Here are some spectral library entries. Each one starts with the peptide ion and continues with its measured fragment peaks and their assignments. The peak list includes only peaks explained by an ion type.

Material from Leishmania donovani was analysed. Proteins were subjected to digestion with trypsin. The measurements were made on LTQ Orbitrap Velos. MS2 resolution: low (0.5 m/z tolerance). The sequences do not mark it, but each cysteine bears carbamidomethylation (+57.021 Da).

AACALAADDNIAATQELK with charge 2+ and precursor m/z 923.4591
#1 m=275.1 h=14 <a3>
#2 m=371.2 h=16 <y3-H2O>
#3 m=487.2 h=47 <b5>
#4 m=558.3 h=22 <b6>
#5 m=611.3 h=50 <b7-H2O>
#6 m=618.4 h=40 <y5>
#7 m=689.5 h=66 <y6>
#8 m=744.4 h=28 <b8>
#9 m=760.4 h=59 <y7>
#10 m=873.5 h=24 <y8>
#11 m=956.4 h=15 <b10-NH3>
#12 m=987.4 h=36 <y9>
#13 m=1086.5 h=15 <b11>
#14 m=1211.6 h=27 <b13-NH3>
#15 m=1217.9 h=32 <y11>
#16 m=1288.7 h=100 <y12>
#17 m=1329.6 h=19 <b14>
#18 m=1359.5 h=14 <y13>
#19 m=1586.8 h=14 <b16>
Assignment confidence: 0.99